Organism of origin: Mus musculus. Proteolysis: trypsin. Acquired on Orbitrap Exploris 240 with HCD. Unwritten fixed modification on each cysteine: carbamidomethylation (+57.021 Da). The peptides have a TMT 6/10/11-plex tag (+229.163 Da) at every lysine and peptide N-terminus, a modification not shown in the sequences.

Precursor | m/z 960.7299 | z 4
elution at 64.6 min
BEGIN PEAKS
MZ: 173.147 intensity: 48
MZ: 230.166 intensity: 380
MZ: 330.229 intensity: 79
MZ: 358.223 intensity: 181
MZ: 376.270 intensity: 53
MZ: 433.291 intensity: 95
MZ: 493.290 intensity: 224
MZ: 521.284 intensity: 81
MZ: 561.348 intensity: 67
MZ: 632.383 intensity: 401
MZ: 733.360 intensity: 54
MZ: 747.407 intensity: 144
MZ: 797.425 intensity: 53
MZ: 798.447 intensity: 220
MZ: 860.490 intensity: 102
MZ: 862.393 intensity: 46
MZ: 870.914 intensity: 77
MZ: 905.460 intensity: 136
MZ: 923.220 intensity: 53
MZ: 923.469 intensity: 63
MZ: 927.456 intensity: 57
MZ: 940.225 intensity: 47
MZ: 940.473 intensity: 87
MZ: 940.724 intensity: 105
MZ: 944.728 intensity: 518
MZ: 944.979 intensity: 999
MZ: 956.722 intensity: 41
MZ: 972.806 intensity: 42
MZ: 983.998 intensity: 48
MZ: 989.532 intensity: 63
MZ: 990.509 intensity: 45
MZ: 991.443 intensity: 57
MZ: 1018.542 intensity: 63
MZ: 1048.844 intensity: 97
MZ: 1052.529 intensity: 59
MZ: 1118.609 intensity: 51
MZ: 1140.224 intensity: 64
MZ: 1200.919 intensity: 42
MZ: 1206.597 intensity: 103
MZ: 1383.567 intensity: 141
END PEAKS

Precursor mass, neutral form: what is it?
3838.890 Da. Working: subtract the proton mass 1.00728 from the m/z, then multiply by 4.

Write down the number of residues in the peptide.
Residues: 24.

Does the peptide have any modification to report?
Yes. Modification entry: oxidation on M3.

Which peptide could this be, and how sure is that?
  QYM(ox)EEENYDKIISECSKEIDAQGK (almost certain, 99%)

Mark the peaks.
| m/z | ion |
|---|---|
| 944.979 | prec-CH4SO(4+)+i |
| 944.728 | prec-CH4SO(4+) |
| 632.383 | y4 |
| 230.166 | tag ion |
| 493.290 | a2 |
| 798.447 | y15(3+) |
| 358.223 | b1 |
| 747.407 | y5 |
| 1383.567 | b9-CH4SO |
| 905.460 | y12(2+) |
| 860.490 | y6 |
| 433.291 | y2 |
| 521.284 | b2 |
| 330.229 | a1 |
| 561.348 | y3 |
| 1018.542 | y14(2+) |
| 989.532 | y7 |
| 991.443 | b6-CH4SO |
| 733.360 | b4-CH4SO |
| 376.270 | y1 |
| 797.425 | y10(2+) |

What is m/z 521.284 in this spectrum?
The signal at m/z 521.284 is annotated b2: the first 2 residues (QY), charge 1+.

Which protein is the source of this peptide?
Mitochondrial import receptor subunit TOM70 (Tomm70, Q9CZW5), residues 306 to 329; the same sequence is also encoded elsewhere (other genes: 1).

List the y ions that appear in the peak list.
y1, y2, y3, y4, y5, y6, y7, y10, y12, y14 and y15.